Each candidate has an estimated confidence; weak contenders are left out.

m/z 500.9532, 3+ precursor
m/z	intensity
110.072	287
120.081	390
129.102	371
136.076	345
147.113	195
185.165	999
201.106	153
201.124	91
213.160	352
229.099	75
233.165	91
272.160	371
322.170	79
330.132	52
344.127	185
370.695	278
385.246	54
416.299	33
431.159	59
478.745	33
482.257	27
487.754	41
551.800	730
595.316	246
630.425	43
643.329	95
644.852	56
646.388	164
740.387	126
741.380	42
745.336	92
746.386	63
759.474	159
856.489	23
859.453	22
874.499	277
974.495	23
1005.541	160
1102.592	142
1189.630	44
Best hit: VIVSPMDLETIRK [very strong]
Mods: none; Molecular formula: C66H117N17O20S; Explained intensity: 63%; Backbone bonds with an ion: 9 of 12; Organism: Mus musculus; Order not fixed by the main ion series: V1-I2, E9-T10, I11-R12
Peak identities: y1-H2O at 129.10, y1 at 147.11, a2 at 185.17, internal-PM-CO at 201.11, b2 at 213.16, internal-PM at 229.10, internal-PMD at 344.13, y3 at 416.30, internal-SPMD at 431.16, y9^2+ at 551.80, y10^2+ at 595.32, y11^2+ at 644.85, y5 at 646.39, y6 at 759.47, y7-H2O at 856.49, y7 at 874.50, y8 at 1005.54, y9 at 1102.59, y10 at 1189.63

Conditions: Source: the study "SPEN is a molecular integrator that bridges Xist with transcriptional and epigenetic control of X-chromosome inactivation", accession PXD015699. The sample material stems from Mus musculus. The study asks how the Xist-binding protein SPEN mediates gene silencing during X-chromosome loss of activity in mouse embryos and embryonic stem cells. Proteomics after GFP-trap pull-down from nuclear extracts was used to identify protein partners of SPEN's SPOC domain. Conditions of this sample: material: nuclear extract; extract: GFP-trap immunoprecipitate. Protein digestion was performed with trypsin. Instrument: Q Exactive HF-X, HCD.